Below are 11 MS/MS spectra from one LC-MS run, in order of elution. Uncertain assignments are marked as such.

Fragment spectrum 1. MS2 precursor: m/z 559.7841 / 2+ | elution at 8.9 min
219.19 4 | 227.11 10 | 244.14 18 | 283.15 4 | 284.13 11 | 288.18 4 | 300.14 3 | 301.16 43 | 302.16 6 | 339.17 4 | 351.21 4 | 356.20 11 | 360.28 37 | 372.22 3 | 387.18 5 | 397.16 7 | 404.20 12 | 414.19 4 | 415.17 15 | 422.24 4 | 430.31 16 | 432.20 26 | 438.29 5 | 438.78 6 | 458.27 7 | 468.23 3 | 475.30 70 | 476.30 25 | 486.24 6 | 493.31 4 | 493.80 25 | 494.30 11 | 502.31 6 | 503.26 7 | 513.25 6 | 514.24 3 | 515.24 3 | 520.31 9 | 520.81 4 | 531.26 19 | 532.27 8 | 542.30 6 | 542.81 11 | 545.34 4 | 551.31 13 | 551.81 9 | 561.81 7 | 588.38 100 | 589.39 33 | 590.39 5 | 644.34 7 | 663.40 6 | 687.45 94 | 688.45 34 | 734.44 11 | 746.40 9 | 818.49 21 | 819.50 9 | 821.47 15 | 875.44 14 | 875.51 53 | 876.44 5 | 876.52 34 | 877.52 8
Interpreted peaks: b2-NH3 227.11; b2 244.14; b3-H2O 283.15; b3-NH3 284.13; b3 301.16; y3 360.28; a4 404.20; b4-H2O 414.19; b4-NH3 415.17; b4 432.20; y8++ 438.29; y4-NH3 458.27; y4 475.30; y4 iso1 476.30; y9++ 502.31; a5 503.26; b5-H2O 513.25; b5 531.26; b5 iso1 532.27; y5 588.38; y5 iso1 589.39; b6 644.34; y6 687.45; y6 iso1 688.45; y7 818.49; y7 iso1 819.50; y8 875.51; y8 iso1 876.44
Putative IDs:
1. DQGMVIN(deam)GKR 98%
Chemical formula: C45H79N15O16S; Observed mass: 1117.554 Da

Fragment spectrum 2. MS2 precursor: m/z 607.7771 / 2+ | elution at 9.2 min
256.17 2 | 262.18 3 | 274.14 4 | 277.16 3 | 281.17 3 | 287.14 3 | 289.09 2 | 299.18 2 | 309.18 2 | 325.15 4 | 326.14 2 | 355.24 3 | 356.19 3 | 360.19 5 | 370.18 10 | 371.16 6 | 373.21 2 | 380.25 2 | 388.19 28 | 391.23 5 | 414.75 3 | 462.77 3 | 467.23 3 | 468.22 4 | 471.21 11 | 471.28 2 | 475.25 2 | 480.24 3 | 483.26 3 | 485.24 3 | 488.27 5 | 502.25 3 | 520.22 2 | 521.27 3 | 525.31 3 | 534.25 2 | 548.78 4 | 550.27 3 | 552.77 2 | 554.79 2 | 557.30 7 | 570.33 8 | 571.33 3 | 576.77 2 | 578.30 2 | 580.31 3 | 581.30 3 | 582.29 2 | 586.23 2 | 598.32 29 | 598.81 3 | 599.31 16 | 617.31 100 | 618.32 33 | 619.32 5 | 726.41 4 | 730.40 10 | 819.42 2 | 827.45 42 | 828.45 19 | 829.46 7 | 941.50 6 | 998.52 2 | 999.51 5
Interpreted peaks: b3-H2O 256.17; y2 262.18; b3 274.14; a4 360.19; b4-H2O 370.18; y3-H2O 373.21; b4 388.19; y3 391.23; b5-H2O 467.23; b5-NH3 468.22; y8++ 471.21; b5 485.24; y4-H2O 502.25; y4 520.22; a6 570.33; b6-H2O 580.31; b6-NH3 581.30; b6 598.32; y5 617.31; y5 iso1 618.32; y6 730.40; y7 827.45; y7 iso1 828.45; y8 941.50; y9 998.52
Putative IDs:
1. TN(deam)GNPIPEEDK 95%
Chemical formula: C50H79N13O22; Observed mass: 1213.540 Da

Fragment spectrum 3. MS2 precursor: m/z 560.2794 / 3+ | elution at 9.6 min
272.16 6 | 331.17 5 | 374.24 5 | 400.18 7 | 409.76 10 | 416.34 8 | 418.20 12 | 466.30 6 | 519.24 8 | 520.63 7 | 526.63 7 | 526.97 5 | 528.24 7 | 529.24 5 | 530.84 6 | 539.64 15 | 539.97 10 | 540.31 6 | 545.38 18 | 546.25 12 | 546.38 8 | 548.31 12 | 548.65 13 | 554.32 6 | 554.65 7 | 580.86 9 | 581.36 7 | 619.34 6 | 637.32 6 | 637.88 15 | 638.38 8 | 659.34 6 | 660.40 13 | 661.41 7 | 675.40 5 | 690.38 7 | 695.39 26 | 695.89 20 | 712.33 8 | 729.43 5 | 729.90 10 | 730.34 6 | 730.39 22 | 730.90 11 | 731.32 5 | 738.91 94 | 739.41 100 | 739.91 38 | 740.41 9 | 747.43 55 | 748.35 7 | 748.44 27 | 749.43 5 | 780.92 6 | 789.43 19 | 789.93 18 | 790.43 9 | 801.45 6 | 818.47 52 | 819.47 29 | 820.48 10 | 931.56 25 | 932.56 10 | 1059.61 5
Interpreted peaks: b3-H2O 272.16; y6++ 374.24; y7++ 409.76; y3 416.34; y8++ 466.30; b5 519.24; y4 545.38; y10++ 580.86; y11++ 637.88; y5 660.40; y5 iso1 661.41; y12++ 695.39; y6-H2O 729.43; y13-H2O++ 729.90; y13++ 738.91; y6 747.43; y14++ 789.43; y7-NH3 801.45; y7 818.47; y7 iso1 819.47; y8 931.56; y9 1059.61
Putative IDs:
1. TTSDNTQLASDELRK 99%
Chemical formula: C67H115N21O29; Observed mass: 1677.816 Da; Cleavage: one end was not made by the enzyme

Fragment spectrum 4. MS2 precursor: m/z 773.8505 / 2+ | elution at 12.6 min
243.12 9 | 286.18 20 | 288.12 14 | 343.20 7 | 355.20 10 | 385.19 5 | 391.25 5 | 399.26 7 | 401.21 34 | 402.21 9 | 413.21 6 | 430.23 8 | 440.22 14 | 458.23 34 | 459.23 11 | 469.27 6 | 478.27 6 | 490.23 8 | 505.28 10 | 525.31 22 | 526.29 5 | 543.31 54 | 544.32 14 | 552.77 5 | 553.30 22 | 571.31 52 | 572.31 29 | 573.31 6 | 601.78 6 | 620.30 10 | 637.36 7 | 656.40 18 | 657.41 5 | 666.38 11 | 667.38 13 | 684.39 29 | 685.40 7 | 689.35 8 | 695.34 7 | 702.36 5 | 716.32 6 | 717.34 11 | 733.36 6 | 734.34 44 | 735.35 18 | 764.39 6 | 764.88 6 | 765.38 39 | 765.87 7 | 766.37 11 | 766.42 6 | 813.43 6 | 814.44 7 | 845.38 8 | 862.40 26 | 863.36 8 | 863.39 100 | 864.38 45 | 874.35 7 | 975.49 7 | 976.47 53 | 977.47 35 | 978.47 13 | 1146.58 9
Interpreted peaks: b3 286.18; y3 391.25; b4 401.21; b4 iso1 402.21; a5 430.23; b5-H2O 440.22; b5 458.23; b5 iso1 459.23; y4 505.28; a6 543.31; b6-H2O 553.30; b6 571.31; y5 620.30; a7 656.40; b7-H2O 666.38; b7 684.39; b7 iso1 685.40; y6-H2O 716.32; y6-NH3 or y13++ 717.34; y6 734.34; y6 iso1 735.35; parent-H2O++ 764.88; b8 813.43; y7-H2O 845.38; y7 863.39; y7 iso1 864.38; y8 976.47; y8 iso1 977.47; y10 1146.58
Putative IDs:
1. LGDDGLIENN(deam)NTDR 75%
2. LGDDGLIENNN(deam)TDR 15%
3. LGDDGLIEN(deam)NNTDR 10%
These differ only in where the modification sits.
Observed mass: 1545.686 Da

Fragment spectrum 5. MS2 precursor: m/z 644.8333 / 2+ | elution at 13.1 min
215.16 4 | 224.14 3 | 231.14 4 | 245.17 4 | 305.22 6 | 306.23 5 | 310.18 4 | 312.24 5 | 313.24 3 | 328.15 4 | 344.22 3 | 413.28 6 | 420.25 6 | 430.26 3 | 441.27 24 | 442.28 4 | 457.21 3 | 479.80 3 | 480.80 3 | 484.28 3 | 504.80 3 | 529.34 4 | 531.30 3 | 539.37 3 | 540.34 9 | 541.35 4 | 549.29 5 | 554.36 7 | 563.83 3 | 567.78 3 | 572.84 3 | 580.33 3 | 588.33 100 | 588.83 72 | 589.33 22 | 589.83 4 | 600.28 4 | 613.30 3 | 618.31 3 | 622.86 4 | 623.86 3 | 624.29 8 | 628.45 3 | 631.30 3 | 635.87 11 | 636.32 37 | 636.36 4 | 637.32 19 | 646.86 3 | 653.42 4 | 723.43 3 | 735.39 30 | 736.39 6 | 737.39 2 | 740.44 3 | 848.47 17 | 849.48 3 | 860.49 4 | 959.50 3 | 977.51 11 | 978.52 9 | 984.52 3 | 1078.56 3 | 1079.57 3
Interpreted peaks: y2-NH3 231.14; y3 305.22; b3 312.24; a4 413.28; y4 420.25; b4 441.27; b4 iso1 442.28; y5 549.29; b5 554.36; y11++ 588.33; y6-H2O 618.31; parent-H2O++ 635.87; y6 636.32; b6 653.42; y7 735.39; y7 iso1 736.39; b7 740.44; y8 848.47; y8 iso1 849.48; y9-H2O 959.50; y9 977.51; y9 iso1 978.52; b9 984.52; y10 1078.56
Putative IDs:
1. IPTELVSEN(deam)GTK 98%
Chemical formula: C55H93N13O22; Observed mass: 1287.652 Da

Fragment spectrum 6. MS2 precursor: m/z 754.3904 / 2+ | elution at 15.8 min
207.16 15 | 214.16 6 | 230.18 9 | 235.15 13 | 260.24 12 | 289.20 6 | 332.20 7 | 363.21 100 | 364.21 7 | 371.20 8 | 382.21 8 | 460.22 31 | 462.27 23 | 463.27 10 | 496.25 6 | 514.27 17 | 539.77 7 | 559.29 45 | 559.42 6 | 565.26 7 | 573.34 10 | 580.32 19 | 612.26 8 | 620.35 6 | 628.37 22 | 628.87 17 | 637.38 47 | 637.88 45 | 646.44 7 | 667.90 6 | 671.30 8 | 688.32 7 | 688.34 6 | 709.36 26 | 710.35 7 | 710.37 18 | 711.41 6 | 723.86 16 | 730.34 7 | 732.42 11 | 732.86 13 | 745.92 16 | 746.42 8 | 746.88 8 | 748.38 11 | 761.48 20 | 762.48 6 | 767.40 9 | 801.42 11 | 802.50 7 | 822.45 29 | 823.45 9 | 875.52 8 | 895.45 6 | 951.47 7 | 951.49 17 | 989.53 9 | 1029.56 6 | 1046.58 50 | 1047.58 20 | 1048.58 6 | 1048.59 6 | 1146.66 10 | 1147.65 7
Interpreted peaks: a2 207.16; b2 235.15; y2 260.24; b3 363.21; b3 iso1 364.21; b4 462.27; y5 559.29; y11++ 573.34; y6-H2O or y12-H2O++ 628.37; y12++ 637.38; y6 646.44; b7-NH3 730.34; y7 761.48; y7 iso1 762.48; y8 875.52; y9 989.53; y10-NH3 1029.56; y10 1046.58; y10 iso1 1047.58
Putative IDs:
1. SFQVGNNDSSVILK 98%
Chemical formula: C65H106N18O23; Observed mass: 1506.766 Da

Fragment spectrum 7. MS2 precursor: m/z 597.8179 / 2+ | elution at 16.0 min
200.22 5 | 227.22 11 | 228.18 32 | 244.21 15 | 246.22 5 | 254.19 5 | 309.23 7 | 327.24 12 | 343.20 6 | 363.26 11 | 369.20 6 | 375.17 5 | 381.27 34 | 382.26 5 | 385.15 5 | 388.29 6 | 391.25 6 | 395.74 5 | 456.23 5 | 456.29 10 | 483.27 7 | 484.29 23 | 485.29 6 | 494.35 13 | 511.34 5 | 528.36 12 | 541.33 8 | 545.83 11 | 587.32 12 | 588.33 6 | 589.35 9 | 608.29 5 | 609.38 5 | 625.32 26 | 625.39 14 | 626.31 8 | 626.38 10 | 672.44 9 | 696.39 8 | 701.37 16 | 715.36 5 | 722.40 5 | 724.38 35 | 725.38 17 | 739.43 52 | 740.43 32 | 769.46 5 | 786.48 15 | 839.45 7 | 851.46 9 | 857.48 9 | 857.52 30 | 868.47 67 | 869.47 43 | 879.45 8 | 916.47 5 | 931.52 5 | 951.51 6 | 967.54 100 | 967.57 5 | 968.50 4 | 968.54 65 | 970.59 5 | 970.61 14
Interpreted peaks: a2 200.22; y2-NH3 227.22; b2 228.18; y2 244.21; b3-H2O 309.23; b3 327.24; y3-H2O 363.26; y3 381.27; y3 iso1 382.26; b4 456.29; y8++ 484.29; y4 494.35; y5-NH3 608.29; y5 625.32; b6 701.37; y6-NH3 722.40; y6 739.43; y6 iso1 740.43; a7 786.48; y7-NH3 851.46; y7 868.47; y7 iso1 869.47; b8 951.51; y8 967.54
Putative IDs:
1. NIVENMLHPK 99%
Chemical formula: C52H87N15O15S; Observed mass: 1193.621 Da; Cleavage: one end was not made by the enzyme

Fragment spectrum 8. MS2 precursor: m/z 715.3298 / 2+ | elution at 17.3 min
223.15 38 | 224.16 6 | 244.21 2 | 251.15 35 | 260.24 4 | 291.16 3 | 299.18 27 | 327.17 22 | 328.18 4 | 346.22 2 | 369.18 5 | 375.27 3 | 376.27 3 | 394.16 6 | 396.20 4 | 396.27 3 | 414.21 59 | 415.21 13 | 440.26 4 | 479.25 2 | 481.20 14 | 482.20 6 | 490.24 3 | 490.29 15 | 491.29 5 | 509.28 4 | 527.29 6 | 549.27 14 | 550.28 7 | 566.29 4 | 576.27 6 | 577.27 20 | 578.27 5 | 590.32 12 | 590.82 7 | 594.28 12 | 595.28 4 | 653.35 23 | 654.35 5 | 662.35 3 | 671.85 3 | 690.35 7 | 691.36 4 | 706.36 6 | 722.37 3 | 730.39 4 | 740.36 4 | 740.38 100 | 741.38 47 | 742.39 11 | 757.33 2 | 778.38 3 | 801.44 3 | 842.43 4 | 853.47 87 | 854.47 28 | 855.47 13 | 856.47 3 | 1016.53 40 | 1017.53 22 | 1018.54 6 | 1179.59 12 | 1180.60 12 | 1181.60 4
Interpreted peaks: a2 223.15; b2 251.15; y2 260.24; y5++ 327.17; y3 375.27; b3-H2O 396.20; b3 414.21; b3 iso1 415.21; y4 490.29; y4 iso1 491.29; a4 549.27; b4 577.27; b4 iso1 578.27; y9++ 590.32; y5 653.35; y5 iso1 654.35; a5 662.35; y10++ 671.85; b5 690.35; parent-H2O++ 706.36; y6-H2O 722.37; y6 740.38; y6 iso1 741.38; y7 853.47; y7 iso1 854.47; y8 1016.53; y8 iso1 1017.53; y9 1179.59
Putative IDs:
1. SYYYISYDDLK 99%
Chemical formula: C68H92N12O22; Observed mass: 1428.645 Da; Cleavage: one end was not made by the enzyme

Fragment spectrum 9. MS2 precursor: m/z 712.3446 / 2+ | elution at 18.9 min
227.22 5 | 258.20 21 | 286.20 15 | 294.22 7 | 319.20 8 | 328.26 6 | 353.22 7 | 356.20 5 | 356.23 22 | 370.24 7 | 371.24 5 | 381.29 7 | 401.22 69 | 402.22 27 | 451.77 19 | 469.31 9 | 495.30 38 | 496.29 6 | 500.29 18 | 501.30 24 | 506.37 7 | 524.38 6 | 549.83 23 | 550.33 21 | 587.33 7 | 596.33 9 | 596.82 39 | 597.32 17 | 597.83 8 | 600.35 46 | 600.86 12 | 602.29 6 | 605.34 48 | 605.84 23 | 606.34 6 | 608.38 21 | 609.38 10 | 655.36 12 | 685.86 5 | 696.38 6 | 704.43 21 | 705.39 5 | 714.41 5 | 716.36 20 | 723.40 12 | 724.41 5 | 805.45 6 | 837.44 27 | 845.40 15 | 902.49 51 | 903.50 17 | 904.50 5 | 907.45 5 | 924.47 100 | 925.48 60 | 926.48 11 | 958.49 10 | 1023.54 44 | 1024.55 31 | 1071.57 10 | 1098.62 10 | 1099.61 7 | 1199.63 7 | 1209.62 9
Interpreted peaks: y2 294.22; y6-H2O++ 353.22; b3 401.22; y4 495.30; y4 iso1 496.29; b4 500.29; b5 587.33; y10-H2O++ 596.33; y10++ 605.34; y5 608.38; y5 iso1 609.38; y6 723.40; y6 iso1 724.41; y7 837.44; y8-NH3 907.45; y8 924.47; y8 iso1 925.48; y9 1023.54; y9 iso1 1024.55; y10 1209.62
Putative IDs:
1. DVWVSNDLSNFK 99%
Chemical formula: C64H94N16O21; Observed mass: 1422.675 Da; Cleavage: one end was not made by the enzyme

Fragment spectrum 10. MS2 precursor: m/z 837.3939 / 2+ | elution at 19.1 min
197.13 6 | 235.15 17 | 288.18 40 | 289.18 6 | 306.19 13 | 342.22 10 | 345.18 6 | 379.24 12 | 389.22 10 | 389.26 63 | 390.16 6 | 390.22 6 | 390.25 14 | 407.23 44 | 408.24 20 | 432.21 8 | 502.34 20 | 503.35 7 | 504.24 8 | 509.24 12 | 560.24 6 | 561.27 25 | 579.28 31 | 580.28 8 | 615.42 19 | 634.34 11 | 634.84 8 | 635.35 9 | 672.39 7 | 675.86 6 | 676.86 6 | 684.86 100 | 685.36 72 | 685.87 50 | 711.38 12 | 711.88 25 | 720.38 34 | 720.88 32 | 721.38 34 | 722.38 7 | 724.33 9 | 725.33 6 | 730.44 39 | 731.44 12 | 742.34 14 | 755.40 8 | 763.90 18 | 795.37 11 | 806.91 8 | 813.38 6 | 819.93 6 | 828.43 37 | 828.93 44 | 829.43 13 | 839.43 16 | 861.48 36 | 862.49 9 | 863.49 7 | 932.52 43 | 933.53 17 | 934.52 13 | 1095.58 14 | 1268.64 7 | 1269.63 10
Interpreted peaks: b2 235.15; b3-H2O 288.18; b3 306.19; a4 379.24; y5 389.26; b4 407.23; y6 502.34; y6 iso1 503.35; b5-H2O 504.24; b6-H2O 561.27; b6 579.28; b6 iso1 580.28; y7 615.42; y13++ 634.34; y14-H2O++ 675.86; y14++ 684.86; y15-H2O++ 711.38; y15++ 720.38; b7-H2O 724.33; y8 730.44; y8 iso1 731.44; b7 742.34; y16++ 763.90; b8-H2O 795.37; b8 813.38; parent-H2O++ 828.43; y9 861.48; y9 iso1 862.49; y10 932.52; y10 iso1 933.53; y11 1095.58; b12-NH3 1268.64
Putative IDs:
1. FSATN(deam)GYAMDLIGGGAK 85%
2. none of these 15%
Chemical formula: C73H112N18O25S; Observed mass: 1672.773 Da

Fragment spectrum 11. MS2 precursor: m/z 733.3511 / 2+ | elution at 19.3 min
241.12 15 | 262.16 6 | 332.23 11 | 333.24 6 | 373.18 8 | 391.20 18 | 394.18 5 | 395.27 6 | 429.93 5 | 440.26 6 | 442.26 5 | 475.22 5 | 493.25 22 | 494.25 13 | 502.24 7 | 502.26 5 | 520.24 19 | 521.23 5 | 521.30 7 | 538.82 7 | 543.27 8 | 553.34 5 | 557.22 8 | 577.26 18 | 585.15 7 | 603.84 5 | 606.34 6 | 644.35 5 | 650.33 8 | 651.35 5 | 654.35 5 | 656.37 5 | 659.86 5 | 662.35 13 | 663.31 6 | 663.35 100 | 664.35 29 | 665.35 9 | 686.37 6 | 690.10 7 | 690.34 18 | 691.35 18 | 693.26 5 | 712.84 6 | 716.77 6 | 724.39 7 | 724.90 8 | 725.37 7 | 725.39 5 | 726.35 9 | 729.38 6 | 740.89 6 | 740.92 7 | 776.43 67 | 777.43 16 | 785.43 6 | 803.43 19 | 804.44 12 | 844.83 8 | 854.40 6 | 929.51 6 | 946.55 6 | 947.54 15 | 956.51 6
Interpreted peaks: b3 262.16; y3 333.24; b4-H2O 373.18; b4 391.20; y4-H2O 475.22; y4 493.25; b5-H2O 502.24; b5 520.24; b5 iso1 521.23; b6 577.26; y5 606.34; y13++ 659.86; a7 662.35; y6 663.35; y6 iso1 664.35; b7 690.34; parent-H2O++ 724.39; y7 776.43; y7 iso1 777.43; b8-H2O 785.43; b8 803.43; b8 iso1 804.44; y9-NH3 929.51; y9 946.55
Putative IDs:
1. FGGEEGLLGLC(cam)N(deam)AK 95%
Chemical formula: C63H100N16O22S; Observed mass: 1464.688 Da

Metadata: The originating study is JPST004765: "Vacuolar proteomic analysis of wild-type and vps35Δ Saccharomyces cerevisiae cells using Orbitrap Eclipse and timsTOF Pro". In terms of species, the sample is from Saccharomyces cerevisiae. The sample: strain: BY4741; material: isolated vacuoles; genotype: vps35 deletion; time: stationary phase. The sample was digested using trypsin. The fragment scans are low resolution (about ±0.5 m/z).